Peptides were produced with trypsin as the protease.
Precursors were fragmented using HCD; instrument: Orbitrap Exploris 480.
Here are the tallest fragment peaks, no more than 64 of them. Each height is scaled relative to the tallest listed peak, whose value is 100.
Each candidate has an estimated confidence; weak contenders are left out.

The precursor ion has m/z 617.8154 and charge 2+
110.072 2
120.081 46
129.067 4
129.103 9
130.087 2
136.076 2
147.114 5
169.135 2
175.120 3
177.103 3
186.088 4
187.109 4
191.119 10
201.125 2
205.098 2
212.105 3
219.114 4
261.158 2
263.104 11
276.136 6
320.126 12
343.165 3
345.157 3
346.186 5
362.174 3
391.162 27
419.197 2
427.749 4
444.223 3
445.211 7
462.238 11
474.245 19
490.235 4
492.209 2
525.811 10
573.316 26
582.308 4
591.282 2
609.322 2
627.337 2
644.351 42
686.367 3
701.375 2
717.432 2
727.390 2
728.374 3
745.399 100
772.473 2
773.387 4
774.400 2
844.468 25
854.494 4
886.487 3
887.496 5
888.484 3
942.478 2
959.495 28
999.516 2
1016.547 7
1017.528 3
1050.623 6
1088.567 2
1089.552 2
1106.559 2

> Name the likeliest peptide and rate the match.
AGFDVTAVQNGR (99%)

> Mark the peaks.
120.081 immonium F | 129.067 b2 | 175.120 y1 | 177.103 GF-CO internal | 201.125 VT internal | 205.098 GF internal | 263.104 FD internal | 276.136 b3 | 320.126 GFD internal | 346.186 y3 | 362.174 FDV internal | 391.162 b4 | 419.197 GFDV internal | 462.238 a5 | 474.245 y4 | 490.235 b5 | 573.316 y5 | 591.282 b6 | 644.351 y6 | 727.390 y7-H2O | 728.374 y7-NH3 | 745.399 y7 | 844.468 y8 | 942.478 y9-NH3 | 959.495 y9 | 1088.567 y10-H2O | 1106.559 y10